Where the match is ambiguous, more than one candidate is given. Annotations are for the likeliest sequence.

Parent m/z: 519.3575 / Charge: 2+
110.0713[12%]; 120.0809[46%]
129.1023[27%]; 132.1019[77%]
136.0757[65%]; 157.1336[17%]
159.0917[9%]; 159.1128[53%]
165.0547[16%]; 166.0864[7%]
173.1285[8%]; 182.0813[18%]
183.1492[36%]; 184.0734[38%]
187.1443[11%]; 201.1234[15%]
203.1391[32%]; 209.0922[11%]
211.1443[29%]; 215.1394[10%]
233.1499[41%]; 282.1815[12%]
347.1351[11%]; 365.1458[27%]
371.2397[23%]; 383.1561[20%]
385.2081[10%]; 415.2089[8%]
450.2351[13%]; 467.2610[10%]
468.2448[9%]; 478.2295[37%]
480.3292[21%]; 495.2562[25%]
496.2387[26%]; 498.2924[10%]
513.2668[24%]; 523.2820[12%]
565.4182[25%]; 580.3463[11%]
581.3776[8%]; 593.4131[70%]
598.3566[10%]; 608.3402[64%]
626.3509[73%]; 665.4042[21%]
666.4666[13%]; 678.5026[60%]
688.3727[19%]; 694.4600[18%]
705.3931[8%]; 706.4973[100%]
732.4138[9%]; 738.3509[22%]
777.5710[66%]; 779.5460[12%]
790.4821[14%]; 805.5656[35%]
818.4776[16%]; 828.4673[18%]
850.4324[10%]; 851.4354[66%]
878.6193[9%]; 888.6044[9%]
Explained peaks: 132.10 = y1, 215.14 = y2-H2O, 233.15 = y2, 480.33 = b4, 565.42 = a5, 593.41 = b5, 678.50 = a6, 706.50 = b6, 777.57 = a7, 805.57 = b7, 888.60 = b8-H2O
Leading candidate: RPILIIVTL - 0.99
Mods: none
Calculated monoisotopic mass: 1036.7009 Da
Mass error: -0.4 ppm
Explained intensity: 31%
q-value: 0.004
Protein match: Tumor protein 63 (TP63, Q9H3D4)
Organism: Homo sapiens
Order not shown by the fragments: R1-L4

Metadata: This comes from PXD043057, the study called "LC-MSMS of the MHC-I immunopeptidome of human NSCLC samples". This sample is of Homo sapiens origin. The peptides were measured without protease digestion. Acquisition instrument: orbitrap.